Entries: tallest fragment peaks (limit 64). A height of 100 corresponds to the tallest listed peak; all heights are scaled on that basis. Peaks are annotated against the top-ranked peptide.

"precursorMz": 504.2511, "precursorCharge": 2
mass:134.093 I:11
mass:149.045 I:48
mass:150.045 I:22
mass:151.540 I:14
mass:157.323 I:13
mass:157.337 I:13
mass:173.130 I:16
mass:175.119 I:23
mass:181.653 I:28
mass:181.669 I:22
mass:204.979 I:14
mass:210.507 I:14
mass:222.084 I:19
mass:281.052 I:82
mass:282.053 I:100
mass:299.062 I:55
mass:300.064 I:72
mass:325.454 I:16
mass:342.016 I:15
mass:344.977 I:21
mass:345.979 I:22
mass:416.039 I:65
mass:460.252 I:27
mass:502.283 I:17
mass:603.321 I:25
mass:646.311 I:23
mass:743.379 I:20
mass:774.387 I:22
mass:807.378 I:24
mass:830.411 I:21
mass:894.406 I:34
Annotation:
ion	m/z
y1	175.119
y5	603.321
y7	807.378
y8	894.406
y7-CH4SO	743.379
y8-CH4SO	830.411
a2	173.130
Peptide candidates:
1. ISGM[Oxidation]TAQQR (99%)
Monoisotopic mass: 1006.4866 Da; Mass error: +1.1 ppm; Share of listed intensity explained: 18%; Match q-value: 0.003; Protein's organism: Mycobacterium tuberculosis; Measured neutral mass: 1006.488 Da; Residues whose order the peaks leave open: G3-M4, T5-Q8

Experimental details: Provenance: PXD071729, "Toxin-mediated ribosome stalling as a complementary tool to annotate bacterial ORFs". Organism of origin: Mycobacterium tuberculosis H37Rv. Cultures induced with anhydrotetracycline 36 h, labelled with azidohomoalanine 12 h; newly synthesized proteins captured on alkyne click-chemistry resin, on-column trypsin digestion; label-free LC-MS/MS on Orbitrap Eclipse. Digestion was done with trypsin. Instrument of acquisition: Orbitrap Eclipse.